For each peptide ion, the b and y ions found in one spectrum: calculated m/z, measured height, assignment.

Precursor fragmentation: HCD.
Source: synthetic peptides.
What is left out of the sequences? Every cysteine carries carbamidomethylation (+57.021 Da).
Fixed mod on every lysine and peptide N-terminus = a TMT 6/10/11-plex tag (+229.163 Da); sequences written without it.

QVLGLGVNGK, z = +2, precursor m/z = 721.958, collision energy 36
358.229	100	b1+
376.276	18	y1+
433.297	28	y2+
457.297	85	b2+
547.340	46	y3+
570.381	56	b3+
627.403	49	b4+
646.409	12	y4+
703.430	71	y5+
740.487	31	b5+
797.508	26	b6+
816.514	19	y6+
873.536	77	y7+
896.577	19	b7+
986.620	58	y8+
1010.620	11	b8+
1067.641	6	b9+
1085.688	44	y9+

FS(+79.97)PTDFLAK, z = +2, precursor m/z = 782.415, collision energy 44
376.276	100	y1+
377.239	64	b1+
447.313	62	y2+
544.237	4	b2+
560.397	26	y3+
707.465	41	y4+
822.492	10	y5+
923.540	3	y6+
1020.593	20	y7+

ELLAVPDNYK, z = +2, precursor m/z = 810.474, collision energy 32
359.213	30	b1+
376.276	24	y1+
433.234	2	y5++
472.297	35	b2+
539.339	7	y2+
585.381	38	b3+
653.382	34	y3+
656.418	76	b4+
755.486	63	b5+
768.409	3	y4+
865.462	100	y5+
964.530	16	y6+
967.566	9	b7+
1035.567	17	y7+
1081.609	2	b8+
1148.651	10	y8+
1244.672	3	b9+
1261.735	7	y9+

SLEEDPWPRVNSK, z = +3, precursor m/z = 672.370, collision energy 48
317.202	84	b1+
376.276	26	y1+
430.286	43	b2+
463.308	24	y2+
465.290	35	y6++
558.330	9	y7++
559.329	67	b3+
577.351	40	y3+
606.856	91	y8++
676.419	32	y4+
688.371	40	b4+
803.398	100	b5+
900.451	5	b6+
929.573	6	y6+
1212.705	3	y8+